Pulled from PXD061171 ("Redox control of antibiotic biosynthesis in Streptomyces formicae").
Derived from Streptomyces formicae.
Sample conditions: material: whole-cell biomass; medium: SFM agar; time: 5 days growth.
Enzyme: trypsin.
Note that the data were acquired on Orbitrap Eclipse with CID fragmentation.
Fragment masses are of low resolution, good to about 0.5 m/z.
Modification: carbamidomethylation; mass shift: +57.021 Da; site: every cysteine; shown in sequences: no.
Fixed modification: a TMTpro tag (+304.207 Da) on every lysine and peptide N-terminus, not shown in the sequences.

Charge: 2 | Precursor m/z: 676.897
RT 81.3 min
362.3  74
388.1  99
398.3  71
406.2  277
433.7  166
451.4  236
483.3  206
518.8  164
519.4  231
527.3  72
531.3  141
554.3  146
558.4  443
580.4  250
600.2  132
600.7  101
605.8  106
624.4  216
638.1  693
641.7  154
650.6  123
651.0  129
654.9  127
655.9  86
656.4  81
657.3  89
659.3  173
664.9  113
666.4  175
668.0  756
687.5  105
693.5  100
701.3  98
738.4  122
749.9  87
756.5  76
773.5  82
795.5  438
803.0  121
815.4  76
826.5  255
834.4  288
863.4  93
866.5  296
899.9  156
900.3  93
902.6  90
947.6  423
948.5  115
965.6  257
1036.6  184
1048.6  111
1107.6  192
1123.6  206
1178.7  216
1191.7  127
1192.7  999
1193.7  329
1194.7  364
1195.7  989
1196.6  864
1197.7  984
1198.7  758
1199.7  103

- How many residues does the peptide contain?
  Its length is 10 residues.

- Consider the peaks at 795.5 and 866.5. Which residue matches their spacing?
  The observed gap, 71.0, agrees with the residue mass of alanine (A), 71.0.

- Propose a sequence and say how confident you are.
  TLFEAVAAAR 0.99

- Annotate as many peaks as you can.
  388.1 → y4+
558.4 → y6+
687.5 → y7+
834.4 → y8+
947.6 → y9+
406.2 → b1+
519.4 → b2+
666.4 → b3+
795.5 → b4+
866.5 → b5+
965.6 → b6+
1036.6 → b7+
1107.6 → b8+
1178.7 → b9+
668.0 → precursor-H2O++
948.5 → y9+ 13C

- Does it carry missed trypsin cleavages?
  It has none.

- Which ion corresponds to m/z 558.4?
  At m/z 558.4 the ion is y6+, which denotes the last 6 residues (AVAAAR), charge 1+.

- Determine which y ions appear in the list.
  y4, y6, y7, y8 and y9.

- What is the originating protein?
  Uncharacterized protein (KY5_6033, A0A291QH70), residues 204 to 213.